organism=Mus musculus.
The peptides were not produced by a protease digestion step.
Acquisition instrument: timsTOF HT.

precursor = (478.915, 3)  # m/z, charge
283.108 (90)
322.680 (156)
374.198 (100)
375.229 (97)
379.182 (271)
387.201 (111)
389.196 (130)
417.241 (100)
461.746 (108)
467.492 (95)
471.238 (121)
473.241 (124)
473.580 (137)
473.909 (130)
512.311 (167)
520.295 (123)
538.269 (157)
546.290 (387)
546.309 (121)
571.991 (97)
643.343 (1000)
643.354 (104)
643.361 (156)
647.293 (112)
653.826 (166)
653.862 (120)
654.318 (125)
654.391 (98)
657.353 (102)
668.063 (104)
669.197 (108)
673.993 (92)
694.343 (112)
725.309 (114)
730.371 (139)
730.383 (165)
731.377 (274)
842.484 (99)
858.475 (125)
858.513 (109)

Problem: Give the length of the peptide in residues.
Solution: Its length is 12 residues.

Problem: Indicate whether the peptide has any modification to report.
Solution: No, none.

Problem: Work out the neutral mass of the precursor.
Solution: The m/z less the proton mass (1.00728), all multiplied by 3, is 1433.723 Da.

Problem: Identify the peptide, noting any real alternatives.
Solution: KDGFEKSPEELR 0.99

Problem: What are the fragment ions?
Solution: 417.241 = y3, 546.290 = y4, 643.343 = y5, 730.371 = y6, 858.475 = y7, 653.826 = y11++, 473.241 = precursor-NH3+++, 473.580 = precursor-NH3+++ isotope